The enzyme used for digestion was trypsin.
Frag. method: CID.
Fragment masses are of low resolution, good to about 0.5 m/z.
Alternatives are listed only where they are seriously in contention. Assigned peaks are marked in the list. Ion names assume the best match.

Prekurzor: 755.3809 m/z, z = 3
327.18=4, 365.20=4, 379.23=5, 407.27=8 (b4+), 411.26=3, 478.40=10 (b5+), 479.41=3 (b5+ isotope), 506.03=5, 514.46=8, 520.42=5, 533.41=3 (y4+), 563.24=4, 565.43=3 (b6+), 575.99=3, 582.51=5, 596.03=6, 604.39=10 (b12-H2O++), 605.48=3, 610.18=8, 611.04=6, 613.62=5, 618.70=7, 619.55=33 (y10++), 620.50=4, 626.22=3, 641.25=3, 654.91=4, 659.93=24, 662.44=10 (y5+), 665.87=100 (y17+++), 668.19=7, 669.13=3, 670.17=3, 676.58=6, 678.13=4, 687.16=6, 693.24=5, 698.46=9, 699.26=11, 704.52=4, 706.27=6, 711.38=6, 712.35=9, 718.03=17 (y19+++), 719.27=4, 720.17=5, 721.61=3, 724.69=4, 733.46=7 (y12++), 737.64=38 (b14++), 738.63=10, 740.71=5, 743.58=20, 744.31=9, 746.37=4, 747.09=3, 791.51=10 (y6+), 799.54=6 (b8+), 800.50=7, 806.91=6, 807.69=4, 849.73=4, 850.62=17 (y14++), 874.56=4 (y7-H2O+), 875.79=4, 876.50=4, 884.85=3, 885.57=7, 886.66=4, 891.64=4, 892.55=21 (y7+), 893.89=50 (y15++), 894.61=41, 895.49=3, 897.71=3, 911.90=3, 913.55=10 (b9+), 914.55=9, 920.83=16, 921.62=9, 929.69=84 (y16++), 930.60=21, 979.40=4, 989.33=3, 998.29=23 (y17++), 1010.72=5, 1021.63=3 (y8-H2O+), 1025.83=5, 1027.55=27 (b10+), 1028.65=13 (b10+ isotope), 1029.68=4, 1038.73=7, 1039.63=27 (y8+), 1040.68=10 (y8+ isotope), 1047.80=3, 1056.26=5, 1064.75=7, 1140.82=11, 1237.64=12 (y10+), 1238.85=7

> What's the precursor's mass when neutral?
2263.121 Da, the result of (m/z minus 1.00728) times 3.

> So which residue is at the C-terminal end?
It is lysine (K).

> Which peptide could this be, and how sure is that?
IGVHASSFNNPTFTEEQNK[Label:13C(6)15N(2)]K[Label:13C(6)15N(2)]
Certainty: 99%
Other contenders: n/a

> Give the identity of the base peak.
m/z 665.87, ion y17+++, the last 17 residues (HASSFNNPTFTEEQNKK), charge 3+.

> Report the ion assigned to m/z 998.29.
The ion observed at m/z 998.29 is y17++. It represents the last 17 residues (HASSFNNPTFTEEQNKK), charge 2+.

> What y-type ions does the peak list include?
y4, y5, y6, y7, y8, y10, y12, y14, y15, y16, y17 and y19.